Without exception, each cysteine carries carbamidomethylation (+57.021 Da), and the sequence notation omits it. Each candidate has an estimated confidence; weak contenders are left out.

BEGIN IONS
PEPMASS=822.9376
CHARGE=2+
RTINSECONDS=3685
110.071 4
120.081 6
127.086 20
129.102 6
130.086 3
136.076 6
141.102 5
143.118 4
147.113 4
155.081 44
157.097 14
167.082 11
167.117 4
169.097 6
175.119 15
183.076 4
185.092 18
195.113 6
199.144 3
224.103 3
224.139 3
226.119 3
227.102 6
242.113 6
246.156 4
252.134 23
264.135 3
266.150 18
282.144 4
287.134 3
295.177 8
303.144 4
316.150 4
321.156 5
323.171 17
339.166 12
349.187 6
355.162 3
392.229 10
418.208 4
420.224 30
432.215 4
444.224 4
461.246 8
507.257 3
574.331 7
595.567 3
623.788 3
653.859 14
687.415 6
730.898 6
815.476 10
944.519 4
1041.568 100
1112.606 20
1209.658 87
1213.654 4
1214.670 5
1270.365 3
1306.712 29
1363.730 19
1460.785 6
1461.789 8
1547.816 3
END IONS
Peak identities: 175.119: y1+, 246.156: y2+, 461.246: y4+, 574.331: y5+, 687.415: y6+, 815.476: y7+, 944.519: y8+, 1041.568: y9+, 1112.606: y10+, 1209.658: y11+, 1306.712: y12+, 653.859: y12++, 1363.730: y13+, 1460.785: y14+, 730.898: y14++, 1547.816: y15+, 185.092: b2+, 282.144: b3+, 339.166: b4+, 444.224: y4-NH3+, 167.082: b2-H2O+, 264.135: b3-H2O+, 321.156: b4-H2O+, 418.208: b5-H2O+, 157.097: a2+, 127.086: internal PG-CO, 141.102: internal PA-CO, 155.081: internal PG, 167.117: internal PP-CO, 169.097: internal PA, 195.113: internal PP, 224.103: internal SPG-H2O, 227.102: internal PE, 242.113: internal SPG, 252.134: internal PGP, 266.150: internal PPA, 287.134: internal SQA, 323.171: internal GPPA, 349.187: internal PGPP, 355.162: internal PEQ, 420.224: internal PGPPA, 1461.789: y14+ isotope
Rank 1: PSPGPPAPEQLLSQAR (0.99)
Elemental formula: C72H117N21O23
Mass error: -1.5 ppm
Protein match: Nitric oxide synthase 3 (NOS3, P29474)
Location: 113-128
Organism: Homo sapiens
Order not shown by the fragments: S13-Q14

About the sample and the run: The sample was taken from Homo sapiens. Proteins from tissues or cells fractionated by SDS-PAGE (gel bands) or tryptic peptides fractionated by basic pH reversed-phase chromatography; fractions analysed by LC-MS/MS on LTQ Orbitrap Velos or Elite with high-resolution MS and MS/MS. The sample: clinical group: histologically normal; time: adult; material: liver; extract: basic reversed-phase peptide fractionation; method: basic reversed-phase fractionation, LTQ Orbitrap Elite; fraction: 09. Proteolysis: trypsin. Peptides were fragmented with HCD.